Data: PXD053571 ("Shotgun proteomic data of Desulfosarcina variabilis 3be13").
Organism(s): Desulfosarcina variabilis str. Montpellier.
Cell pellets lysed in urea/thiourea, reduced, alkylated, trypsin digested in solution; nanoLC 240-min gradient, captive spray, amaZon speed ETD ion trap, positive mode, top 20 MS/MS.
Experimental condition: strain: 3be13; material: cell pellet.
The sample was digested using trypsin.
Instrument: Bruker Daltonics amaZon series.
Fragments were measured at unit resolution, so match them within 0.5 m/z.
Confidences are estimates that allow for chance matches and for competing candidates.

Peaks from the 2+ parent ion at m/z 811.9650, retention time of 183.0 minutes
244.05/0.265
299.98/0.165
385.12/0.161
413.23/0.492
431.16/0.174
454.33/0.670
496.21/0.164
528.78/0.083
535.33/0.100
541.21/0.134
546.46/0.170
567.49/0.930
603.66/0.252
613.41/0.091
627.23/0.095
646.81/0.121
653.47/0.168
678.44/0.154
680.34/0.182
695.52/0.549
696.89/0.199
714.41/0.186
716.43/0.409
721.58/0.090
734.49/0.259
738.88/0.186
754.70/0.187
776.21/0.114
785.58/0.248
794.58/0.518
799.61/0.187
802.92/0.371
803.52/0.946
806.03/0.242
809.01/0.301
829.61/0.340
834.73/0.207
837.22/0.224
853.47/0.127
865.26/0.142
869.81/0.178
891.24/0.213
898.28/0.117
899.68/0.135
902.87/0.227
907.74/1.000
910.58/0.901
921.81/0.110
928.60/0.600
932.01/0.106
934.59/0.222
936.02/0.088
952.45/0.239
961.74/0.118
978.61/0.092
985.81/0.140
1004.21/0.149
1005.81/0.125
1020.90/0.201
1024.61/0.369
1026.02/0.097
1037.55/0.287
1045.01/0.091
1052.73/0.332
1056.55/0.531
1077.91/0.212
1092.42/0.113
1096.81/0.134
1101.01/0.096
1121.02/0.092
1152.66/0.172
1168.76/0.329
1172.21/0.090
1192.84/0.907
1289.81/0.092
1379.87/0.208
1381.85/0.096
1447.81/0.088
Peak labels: 454.33: y4 | 567.49: y5 +L | 695.52: y6 +Q | 794.58: y7 +V | 907.74: y8 +L | 1020.90: y9 +I | 1077.91: y10 +G | 1192.84: y11 +N[+0.9840] | 653.47: y12 2+ +I | 754.70: y14 2+ +DS | 431.16: b4 | 716.43: b7 +N[+0.9840]GI | 829.61: b8 +L | 928.60: b9 +V | 1056.55: b10 +Q | 1379.87: b13 +LPL | 413.23: b4-H2O | 910.58: b9-H2O | 1152.66: b11-NH3 | 802.92: precursor-H2O 2+
Top hit: DDSIN[+0.9840]GILVQLPLPK (near certain)
Formula: C73H123N17O24; Monoisotopic mass: 1621.8927 Da; Mass error: +14.0 ppm; Intensity explained: 48%; Neutral mass: 1621.915 Da; Stretches of unproven order: D2-S3, P12-L13, P14-K15